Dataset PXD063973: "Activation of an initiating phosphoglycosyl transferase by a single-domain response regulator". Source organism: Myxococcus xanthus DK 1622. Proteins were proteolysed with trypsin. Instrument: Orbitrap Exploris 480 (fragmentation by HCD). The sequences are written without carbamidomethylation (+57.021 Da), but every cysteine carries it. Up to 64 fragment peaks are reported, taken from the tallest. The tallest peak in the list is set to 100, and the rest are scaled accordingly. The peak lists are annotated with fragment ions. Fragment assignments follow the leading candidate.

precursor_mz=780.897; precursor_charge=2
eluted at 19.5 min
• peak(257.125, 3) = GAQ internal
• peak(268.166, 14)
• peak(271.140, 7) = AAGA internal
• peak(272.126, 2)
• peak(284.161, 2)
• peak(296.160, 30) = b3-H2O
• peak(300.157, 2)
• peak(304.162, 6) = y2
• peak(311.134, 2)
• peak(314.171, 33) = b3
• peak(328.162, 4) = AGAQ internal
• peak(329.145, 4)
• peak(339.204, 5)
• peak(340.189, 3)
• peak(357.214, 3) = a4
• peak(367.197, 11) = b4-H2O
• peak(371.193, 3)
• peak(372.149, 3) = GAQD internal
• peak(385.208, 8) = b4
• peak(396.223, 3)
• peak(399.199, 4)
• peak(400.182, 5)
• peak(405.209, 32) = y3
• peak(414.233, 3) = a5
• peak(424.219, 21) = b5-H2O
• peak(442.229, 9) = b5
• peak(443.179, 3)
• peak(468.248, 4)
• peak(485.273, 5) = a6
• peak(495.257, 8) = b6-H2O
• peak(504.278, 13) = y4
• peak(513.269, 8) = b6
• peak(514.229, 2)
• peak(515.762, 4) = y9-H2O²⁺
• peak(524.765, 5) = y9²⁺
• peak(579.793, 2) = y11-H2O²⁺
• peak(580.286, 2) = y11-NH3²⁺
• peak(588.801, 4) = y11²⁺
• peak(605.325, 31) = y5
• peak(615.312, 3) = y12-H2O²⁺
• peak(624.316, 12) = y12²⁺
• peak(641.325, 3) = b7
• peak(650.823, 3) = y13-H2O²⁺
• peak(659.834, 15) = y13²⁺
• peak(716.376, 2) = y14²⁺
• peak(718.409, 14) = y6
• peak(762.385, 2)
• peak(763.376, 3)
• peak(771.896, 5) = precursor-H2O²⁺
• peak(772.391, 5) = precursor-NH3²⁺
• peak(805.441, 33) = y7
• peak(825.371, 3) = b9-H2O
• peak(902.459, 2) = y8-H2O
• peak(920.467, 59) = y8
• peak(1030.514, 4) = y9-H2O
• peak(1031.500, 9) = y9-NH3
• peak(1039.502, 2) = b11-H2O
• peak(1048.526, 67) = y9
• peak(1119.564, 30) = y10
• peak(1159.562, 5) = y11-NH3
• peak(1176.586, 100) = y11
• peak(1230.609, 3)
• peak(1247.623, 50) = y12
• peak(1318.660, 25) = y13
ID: ELAAGAQDSLTVTER (prob. 0.99)
PTMs: none; Calculated monoisotopic mass: 1559.7791 Da; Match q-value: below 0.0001; Source protein: DUF4139 domain-containing protein (MXAN_0657, Q1DEJ8); Residues whose order the peaks leave open: E14-R15